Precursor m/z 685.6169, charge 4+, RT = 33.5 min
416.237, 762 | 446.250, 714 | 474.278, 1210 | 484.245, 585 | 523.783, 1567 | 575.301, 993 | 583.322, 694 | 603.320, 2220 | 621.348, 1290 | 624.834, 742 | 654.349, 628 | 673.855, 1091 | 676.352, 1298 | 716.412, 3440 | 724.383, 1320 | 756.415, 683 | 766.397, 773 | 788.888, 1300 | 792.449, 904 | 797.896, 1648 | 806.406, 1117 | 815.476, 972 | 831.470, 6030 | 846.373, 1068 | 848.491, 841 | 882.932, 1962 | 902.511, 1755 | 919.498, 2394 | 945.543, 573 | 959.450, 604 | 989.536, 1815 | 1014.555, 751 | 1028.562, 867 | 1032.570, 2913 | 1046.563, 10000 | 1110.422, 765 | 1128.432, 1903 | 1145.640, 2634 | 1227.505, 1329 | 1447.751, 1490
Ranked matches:
1. TVDFKNTLLIM(+15.99)TSNVGSSVIEK(+57.02)GGR (70%)
Measured neutral mass: 2738.438 Da
Labelled peaks:
474.278 y4
523.783 y10²⁺
603.320 y5
673.855 y13²⁺
716.412 y6
724.383 y14²⁺
788.888 y15-H2O²⁺
806.406 b7
815.476 y7
902.511 y8
919.498 b8
989.536 y9
1014.555 b9-H2O
1028.562 y10-H2O
1032.570 b9
1046.563 y10
1145.640 b10
1447.751 y14

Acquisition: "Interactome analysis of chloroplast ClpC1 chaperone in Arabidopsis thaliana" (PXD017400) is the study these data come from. Sample origin: Arabidopsis thaliana. Recorded for this sample: material: rosette leaf, StrepTactin affinity eluate. The sample was digested using trypsin. Acquisition instrument: Q Exactive.